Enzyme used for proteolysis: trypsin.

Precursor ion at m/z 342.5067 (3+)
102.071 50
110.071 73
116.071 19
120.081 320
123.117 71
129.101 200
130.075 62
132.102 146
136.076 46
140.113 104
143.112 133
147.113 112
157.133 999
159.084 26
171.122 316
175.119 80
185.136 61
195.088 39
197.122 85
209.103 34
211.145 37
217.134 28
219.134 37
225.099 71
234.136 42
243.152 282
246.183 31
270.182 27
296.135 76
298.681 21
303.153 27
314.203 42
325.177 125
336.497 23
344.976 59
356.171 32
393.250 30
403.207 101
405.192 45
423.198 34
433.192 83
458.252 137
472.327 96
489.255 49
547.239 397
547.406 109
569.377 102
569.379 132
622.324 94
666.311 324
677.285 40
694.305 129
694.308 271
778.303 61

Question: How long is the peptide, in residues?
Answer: Number of residues: 9.

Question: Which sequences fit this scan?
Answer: SHAHNFISL
Confidence in the match: good

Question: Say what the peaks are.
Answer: H immonium = 110.071, F immonium = 120.081, y1 = 132.102, y2 = 219.134, b2 = 225.099, b3 = 296.135, b4 = 433.192, b5 = 547.239, a6 = 666.311, b6-NH3 = 677.285, b6 = 694.305